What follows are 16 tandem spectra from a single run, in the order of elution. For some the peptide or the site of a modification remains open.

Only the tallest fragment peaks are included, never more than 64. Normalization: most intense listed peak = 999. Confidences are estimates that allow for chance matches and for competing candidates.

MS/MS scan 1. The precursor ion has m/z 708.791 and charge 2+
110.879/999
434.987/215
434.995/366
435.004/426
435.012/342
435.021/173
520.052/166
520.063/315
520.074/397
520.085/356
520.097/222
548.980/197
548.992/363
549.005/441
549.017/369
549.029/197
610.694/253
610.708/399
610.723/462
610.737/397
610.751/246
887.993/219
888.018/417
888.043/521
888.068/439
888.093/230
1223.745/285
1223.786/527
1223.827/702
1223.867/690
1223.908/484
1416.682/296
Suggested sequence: unidentified
Measured neutral mass: 1415.567 Da

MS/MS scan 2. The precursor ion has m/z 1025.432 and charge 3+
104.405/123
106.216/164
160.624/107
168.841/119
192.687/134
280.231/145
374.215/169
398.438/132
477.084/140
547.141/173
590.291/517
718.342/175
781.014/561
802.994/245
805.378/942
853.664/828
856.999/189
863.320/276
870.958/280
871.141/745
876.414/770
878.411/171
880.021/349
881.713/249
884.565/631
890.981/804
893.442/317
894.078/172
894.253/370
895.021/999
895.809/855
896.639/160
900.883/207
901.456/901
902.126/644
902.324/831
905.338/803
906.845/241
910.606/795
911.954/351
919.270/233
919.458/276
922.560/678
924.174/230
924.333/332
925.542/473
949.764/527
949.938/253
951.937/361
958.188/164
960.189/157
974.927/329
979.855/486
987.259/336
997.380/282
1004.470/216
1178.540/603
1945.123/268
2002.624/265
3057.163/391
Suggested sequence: no confident match
Measured neutral mass: 3073.274 Da

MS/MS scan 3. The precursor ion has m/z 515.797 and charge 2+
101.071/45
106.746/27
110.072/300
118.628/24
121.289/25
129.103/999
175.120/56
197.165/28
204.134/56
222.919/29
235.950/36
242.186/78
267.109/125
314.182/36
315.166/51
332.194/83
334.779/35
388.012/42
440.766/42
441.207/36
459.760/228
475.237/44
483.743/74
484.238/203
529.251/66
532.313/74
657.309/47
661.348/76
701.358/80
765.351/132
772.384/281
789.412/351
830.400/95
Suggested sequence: LKQETVQGK 95%
Protein: Spectrin beta chain (beta-Spec, Q00963)
Measured neutral mass: 1029.579 Da
What each peak is:
- 129.103: y1-H2O
- 789.412: y7
- 772.384: y7-NH3
- 332.194: y3
- 242.186: b2
- 661.348: y6
- 532.313: y5
- 204.134: y2
- 315.166: y3-NH3
- 101.071: immonium Q
- 314.182: y3-H2O

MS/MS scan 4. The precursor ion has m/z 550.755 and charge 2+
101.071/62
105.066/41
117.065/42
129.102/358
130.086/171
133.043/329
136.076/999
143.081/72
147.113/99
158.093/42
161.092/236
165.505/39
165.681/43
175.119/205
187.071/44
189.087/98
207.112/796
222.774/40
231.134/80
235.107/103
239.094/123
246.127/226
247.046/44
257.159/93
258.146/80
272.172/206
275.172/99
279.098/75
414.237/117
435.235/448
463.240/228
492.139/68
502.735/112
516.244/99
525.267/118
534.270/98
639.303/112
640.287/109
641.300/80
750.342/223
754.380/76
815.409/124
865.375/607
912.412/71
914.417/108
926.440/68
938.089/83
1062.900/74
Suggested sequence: TSC[Carbamidomethyl]LNSYQK 90%
Protein: IP08031p (Dmel\CG16739, Q4V671)
Measured neutral mass: 1099.495 Da
What each peak is:
- 136.076: immonium Y
- 129.102: y1-H2O
- 133.043: immonium C(cam)
- 161.092: a2
- 130.086: y1-NH3
- 525.267: y4
- 639.303: y5
- 275.172: y2
- 147.113: y1
- 189.087: b2
- 257.159: y2-H2O
- 258.146: y2-NH3
- 101.071: immonium Q

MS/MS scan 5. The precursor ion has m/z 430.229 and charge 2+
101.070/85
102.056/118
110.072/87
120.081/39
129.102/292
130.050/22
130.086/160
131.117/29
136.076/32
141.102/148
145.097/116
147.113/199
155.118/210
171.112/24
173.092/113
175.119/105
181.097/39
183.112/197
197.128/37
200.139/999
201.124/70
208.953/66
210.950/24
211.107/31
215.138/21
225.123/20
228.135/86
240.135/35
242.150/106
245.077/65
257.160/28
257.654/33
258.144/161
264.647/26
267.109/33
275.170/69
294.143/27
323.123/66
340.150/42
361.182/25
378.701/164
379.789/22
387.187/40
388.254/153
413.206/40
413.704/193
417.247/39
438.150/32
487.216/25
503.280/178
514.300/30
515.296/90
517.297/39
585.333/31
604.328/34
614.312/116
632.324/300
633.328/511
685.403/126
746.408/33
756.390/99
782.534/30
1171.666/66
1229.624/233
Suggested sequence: NIEDLQK 90%
Protein: AT22944p (tous, Q8IHA3)
Measured neutral mass: 858.443 Da
What each peak is:
- 200.139: a2
- 632.324: y5
- 129.102: y1-H2O
- 147.113: y1
- 503.280: y4
- 258.144: y2-NH3
- 130.086: y1-NH3
- 388.254: y3
- 102.056: immonium E
- 614.312: y5-H2O
- 228.135: b2
- 101.070: immonium Q
- 275.170: y2
- 340.150: b3-NH3
- 211.107: b2-NH3
- 257.160: y2-H2O

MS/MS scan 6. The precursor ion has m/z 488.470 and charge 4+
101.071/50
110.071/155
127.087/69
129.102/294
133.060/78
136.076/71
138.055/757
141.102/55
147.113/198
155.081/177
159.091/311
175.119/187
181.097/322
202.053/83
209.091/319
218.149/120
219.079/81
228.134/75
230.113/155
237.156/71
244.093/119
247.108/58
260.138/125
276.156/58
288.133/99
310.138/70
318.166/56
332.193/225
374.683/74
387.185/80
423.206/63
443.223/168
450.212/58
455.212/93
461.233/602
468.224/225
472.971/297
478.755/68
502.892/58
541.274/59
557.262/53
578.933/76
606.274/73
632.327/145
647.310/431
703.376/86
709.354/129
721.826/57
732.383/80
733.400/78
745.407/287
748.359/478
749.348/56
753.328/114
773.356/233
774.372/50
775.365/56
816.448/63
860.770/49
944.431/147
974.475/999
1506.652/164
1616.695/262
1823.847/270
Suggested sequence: AM[Oxidation]VQGSHYC[Carbamidomethyl]KPAGPM[Oxidation]ER 90%
Protein: GH14048p (anon-WO0140519.212, Q9VE97)
Measured neutral mass: 1949.851 Da
What each peak is:
- 1616.695: y14-NH3
- 773.356: y7
- 175.119: y1
- 155.081: b2-CH4SO
- 110.071: immonium H
- 753.328: y13++
- 219.079: b2
- 387.185: y7++
- 136.076: immonium Y
- 541.274: y5-CH4SO
- 101.071: immonium Q

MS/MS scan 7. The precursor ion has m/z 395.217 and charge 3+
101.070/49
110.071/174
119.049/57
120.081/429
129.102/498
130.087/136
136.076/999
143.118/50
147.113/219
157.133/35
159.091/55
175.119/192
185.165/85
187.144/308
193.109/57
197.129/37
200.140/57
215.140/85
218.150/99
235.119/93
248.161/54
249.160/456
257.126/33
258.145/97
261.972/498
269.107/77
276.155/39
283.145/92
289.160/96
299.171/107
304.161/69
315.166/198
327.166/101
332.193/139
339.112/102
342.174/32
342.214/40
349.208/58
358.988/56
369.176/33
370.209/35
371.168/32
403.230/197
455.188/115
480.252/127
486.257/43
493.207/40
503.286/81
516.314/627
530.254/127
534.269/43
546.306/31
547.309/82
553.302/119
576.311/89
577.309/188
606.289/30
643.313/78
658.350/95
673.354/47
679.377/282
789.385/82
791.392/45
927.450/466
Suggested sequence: KKEIESHNAK 35%
Measured neutral mass: 1182.629 Da
What each peak is:
- 129.102: b2++
- 927.450: y8
- 147.113: y1
- 315.166: y3-NH3
- 110.071: immonium H
- 332.193: y3
- 130.087: y1-NH3
- 218.150: y2
- 200.140: y2-H2O

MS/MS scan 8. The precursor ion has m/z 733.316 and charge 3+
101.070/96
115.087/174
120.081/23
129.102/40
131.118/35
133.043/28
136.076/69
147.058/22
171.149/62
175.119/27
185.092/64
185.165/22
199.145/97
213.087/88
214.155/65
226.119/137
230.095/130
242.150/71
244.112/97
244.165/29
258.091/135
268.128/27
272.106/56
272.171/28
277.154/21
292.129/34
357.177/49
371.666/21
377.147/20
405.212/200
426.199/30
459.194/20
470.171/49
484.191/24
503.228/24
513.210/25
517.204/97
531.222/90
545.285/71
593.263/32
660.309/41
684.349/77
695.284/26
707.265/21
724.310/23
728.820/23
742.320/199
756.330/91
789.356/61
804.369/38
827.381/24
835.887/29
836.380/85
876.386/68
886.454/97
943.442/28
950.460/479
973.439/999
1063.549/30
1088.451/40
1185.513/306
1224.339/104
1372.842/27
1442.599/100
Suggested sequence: unassigned
Measured neutral mass: 2196.926 Da

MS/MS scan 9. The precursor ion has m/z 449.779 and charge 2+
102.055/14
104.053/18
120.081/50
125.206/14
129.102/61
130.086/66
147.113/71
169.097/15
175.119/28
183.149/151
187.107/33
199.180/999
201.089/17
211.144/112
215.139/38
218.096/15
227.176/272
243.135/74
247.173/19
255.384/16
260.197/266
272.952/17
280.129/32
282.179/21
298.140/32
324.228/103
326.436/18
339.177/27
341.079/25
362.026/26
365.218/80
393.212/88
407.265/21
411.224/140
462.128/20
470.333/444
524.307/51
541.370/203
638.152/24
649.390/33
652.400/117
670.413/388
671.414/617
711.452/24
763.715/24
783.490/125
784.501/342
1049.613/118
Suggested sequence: unknown
Measured neutral mass: 897.543 Da

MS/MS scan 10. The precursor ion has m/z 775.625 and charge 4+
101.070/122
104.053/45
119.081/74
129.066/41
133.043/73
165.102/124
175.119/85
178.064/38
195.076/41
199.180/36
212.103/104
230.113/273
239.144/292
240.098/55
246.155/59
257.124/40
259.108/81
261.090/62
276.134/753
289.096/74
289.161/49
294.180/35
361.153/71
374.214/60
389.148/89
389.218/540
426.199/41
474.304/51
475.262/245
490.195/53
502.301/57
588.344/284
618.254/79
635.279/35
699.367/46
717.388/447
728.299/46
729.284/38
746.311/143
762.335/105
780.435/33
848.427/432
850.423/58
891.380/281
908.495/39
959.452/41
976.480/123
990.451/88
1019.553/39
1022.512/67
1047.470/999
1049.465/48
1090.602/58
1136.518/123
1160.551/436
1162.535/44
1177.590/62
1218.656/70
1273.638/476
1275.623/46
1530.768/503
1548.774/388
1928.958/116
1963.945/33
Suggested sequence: TQMEQQPNVDVRPQLAQC[Carbamidomethyl]QMELTQAR 99%
Measured neutral mass: 3098.471 Da
What each peak is:
- 717.388: y6
- 848.427: y7
- 588.344: y5
- 230.113: b2
- 475.262: y4
- 746.311: b6
- 976.480: y8
- 1136.518: y9
- 101.070: immonium Q
- 1928.958: y16
- 212.103: b2-H2O
- 389.148: int. QME
- 175.119: y1
- 618.254: b5
- 133.043: immonium C(cam)
- 361.153: b3
- 1022.512: y17++
- 1177.590: y20++
- 374.214: y3
- 246.155: y2
- 490.195: b4
- 728.299: b6-H2O
- 104.053: immonium M
- 959.452: y8-NH3
- 426.199: int. PNVD
- 729.284: b6-NH3
- 1963.945: b17
Likely interfering peptide: FQLIGVENTEENR (2+, m/z 774.89): b2 276.134, y2 289.161, b3 389.218, b4 502.301, y6 762.335, y7 891.380, y8 990.451, y9 1047.470, y10 1160.551, y11 1273.638

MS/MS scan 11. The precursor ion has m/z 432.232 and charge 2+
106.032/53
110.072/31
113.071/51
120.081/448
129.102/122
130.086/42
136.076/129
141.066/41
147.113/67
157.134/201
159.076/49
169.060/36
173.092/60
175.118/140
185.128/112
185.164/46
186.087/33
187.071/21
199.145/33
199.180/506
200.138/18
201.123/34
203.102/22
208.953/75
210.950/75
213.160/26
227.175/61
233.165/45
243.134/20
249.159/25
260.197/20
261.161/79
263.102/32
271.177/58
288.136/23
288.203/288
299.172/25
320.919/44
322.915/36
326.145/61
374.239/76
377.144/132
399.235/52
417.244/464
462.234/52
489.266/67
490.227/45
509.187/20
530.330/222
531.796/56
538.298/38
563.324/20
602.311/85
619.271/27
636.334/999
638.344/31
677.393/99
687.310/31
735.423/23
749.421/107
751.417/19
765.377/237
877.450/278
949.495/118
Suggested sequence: EGFLELR 90%
Protein: NADH dehydrogenase [ubiquinone] 1 beta subcomplex subunit 11, mitochondrial (NP15.6, Q9V3L7)
Measured neutral mass: 862.449 Da
What each peak is:
- 417.244: y3
- 120.081: immonium F
- 288.203: y2
- 530.330: y4
- 175.118: y1
- 677.393: y5
- 271.177: y2-NH3
- 399.235: y3-H2O
- 159.076: a2
- 169.060: b2-H2O
- 187.071: b2

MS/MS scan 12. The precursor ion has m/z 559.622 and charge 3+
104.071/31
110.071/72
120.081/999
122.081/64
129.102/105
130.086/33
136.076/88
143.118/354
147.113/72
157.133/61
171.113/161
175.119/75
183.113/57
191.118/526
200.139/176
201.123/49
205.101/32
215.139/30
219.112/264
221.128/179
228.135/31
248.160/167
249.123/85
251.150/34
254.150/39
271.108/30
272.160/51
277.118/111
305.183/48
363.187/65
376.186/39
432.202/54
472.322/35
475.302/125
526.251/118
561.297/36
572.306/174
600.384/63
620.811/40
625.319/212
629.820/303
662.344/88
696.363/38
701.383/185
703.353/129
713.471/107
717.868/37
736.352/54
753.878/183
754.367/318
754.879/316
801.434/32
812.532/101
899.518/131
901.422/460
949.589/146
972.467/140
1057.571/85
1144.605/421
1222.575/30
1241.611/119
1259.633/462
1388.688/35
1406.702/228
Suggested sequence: no peptide assigned
Measured neutral mass: 1675.844 Da

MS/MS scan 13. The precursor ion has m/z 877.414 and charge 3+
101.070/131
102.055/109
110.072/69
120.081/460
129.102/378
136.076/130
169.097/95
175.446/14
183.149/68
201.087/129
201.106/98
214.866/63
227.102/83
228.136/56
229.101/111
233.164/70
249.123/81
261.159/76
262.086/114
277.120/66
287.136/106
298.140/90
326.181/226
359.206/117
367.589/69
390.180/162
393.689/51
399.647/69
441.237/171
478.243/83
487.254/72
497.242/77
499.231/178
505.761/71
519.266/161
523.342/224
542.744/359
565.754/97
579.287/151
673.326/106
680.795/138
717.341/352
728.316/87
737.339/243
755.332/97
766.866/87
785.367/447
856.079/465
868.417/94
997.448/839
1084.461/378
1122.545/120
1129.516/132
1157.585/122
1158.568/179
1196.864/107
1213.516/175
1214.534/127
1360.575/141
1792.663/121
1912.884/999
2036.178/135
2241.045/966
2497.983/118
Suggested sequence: KNM[Oxidation]PMVPTLELFESPDHEGWTR 90%
Protein: Cytosol aminopeptidase (S-Lap7, Q500X4)
Measured neutral mass: 2629.220 Da
What each peak is:
- 2241.045: y19
- 997.448: y8
- 856.079: precursor-CH4SO+++
- 120.081: immonium F
- 785.367: y6
- 1084.461: y9
- 542.744: y9++
- 717.341: b6
- 737.339: y12++
- 326.181: b3-CH4SO
- 499.231: y8++
- 1213.516: y10
- 390.180: b3
- 519.266: y4
- 579.287: b10++
- 1360.575: y11
- 680.795: y11++
- 1157.585: b10
- 262.086: int. NM[Oxidation]
- 229.101: int. PM
- 102.055: immonium E
- 201.106: int. PM-CO
- 261.159: int. LF
- 505.761: b9-H2O++
- 233.164: int. LF-CO
- 110.072: immonium H

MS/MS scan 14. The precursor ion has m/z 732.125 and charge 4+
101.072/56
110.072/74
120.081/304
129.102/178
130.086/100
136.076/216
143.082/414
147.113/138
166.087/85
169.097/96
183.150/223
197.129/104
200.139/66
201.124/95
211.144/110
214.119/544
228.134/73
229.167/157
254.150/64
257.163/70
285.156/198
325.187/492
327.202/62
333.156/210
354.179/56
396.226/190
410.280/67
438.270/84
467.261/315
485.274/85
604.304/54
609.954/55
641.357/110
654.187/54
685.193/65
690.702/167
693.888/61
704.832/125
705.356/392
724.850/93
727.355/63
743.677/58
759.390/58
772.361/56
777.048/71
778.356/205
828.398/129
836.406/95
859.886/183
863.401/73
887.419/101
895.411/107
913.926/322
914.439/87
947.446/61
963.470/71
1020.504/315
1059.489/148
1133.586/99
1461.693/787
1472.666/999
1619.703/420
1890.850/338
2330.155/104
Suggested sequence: AAAALSLPLNITAVM[Oxidation]PLC[Carbamidomethyl]EHMPSGM[Oxidation]AVK 90%
Protein: Cytosol aminopeptidase (loopin-1, Q7K2S9)
Measured neutral mass: 2924.471 Da
What each peak is:
- 1472.666: y13
- 214.119: b3
- 325.187: int. PLN
- 1619.703: y14
- 143.082: b2
- 705.356: y7
- 1890.850: y17
- 467.261: b6-H2O
- 183.150: int. LP-CO
- 285.156: b4
- 859.886: y15++
- 129.102: y1-H2O
- 1059.489: y19++
- 147.113: y1
- 211.144: int. LP
- 641.357: y7-CH4SO
- 895.411: y16++
- 130.086: y1-NH3
- 201.124: int. LS
- 836.406: y8
- 485.274: b6
- 438.270: int. LPLN
- 110.072: immonium H
- 228.134: int. LN
- 257.163: a4
- 200.139: int. LN-CO
- 327.202: int. AAAL

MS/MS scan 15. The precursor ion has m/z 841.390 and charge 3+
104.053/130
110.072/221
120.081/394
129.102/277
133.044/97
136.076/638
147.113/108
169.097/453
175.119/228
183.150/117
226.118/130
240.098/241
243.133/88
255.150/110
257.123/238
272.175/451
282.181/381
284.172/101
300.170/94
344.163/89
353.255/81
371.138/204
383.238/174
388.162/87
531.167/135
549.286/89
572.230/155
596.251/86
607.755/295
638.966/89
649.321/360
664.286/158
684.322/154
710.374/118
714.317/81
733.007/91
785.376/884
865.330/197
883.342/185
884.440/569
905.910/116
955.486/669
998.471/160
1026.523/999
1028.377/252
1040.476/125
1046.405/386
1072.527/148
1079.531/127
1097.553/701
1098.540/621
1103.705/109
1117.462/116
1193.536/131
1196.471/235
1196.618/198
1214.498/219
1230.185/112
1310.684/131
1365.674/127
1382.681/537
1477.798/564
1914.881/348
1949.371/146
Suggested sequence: [Gln->pyro-Glu]-QQM[Oxidation]C[Carbamidomethyl]STFYPALVAAAVTEGDVHK 99%
Protein: asparaginase (Dmel\CG8526, Q9VH61)
Measured neutral mass: 2521.148 Da
What each peak is:
- 1026.523: y10
- 785.376: y7
- 1097.553: y11
- 955.486: y9
- 136.076: immonium Y
- 884.440: y8
- 1477.798: y15
- 169.097: int. PA
- 120.081: immonium F
- 282.181: int. PAL
- 129.102: y1-H2O
- 240.098: b2
- 110.072: immonium H
- 1196.618: y12
- 383.238: y3
- 684.322: y6
- 104.053: immonium M
- 1079.531: y11-H2O
- 147.113: y1
- 284.172: y2
- 133.044: immonium C(cam)
- 549.286: y11++

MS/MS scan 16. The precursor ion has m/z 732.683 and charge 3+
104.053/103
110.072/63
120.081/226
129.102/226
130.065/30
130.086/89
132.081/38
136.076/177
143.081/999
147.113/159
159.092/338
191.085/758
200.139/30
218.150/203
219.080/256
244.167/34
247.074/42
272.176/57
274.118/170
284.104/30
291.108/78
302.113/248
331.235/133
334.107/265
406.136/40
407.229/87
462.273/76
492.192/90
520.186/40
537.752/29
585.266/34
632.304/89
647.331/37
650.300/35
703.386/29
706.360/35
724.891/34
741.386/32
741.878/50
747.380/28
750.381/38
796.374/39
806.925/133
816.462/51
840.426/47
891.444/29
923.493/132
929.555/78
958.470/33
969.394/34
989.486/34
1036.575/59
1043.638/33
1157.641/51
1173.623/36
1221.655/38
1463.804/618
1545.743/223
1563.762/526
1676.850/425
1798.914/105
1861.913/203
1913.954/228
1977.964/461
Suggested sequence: SMDWIEM[Oxidation]NHLNSFLMIAK 99%
Protein: Cytosol aminopeptidase (S-Lap5, Q8T4F1)
Measured neutral mass: 2195.027 Da
What each peak is:
- 191.085: a2
- 1563.762: y13
- 1977.964: y16
- 1676.850: y14
- 159.092: immonium W
- 334.107: b3
- 219.080: b2
- 302.113: int. DW
- 1913.954: y16-CH4SO
- 129.102: y1-H2O
- 120.081: immonium F
- 1545.743: y13-H2O
- 218.150: y2
- 274.118: int. DW-CO
- 147.113: y1
- 331.235: y3
- 923.493: y8
- 104.053: immonium M
- 492.192: a4
- 130.086: y1-NH3
- 462.273: y4
- 110.072: immonium H
- 1036.575: y9
- 247.074: int. MD
- 520.186: b4
- 1173.623: y10
- 989.486: y16++
- 200.139: y2-H2O

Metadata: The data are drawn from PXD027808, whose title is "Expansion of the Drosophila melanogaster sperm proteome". The specimen is from Drosophila melanogaster. Experimental condition: strain: w1118; material: sperm from seminal vesicles; time: 7 days old; medium: cornmeal medium. Digestion: trypsin. Acquisition instrument: Q Exactive.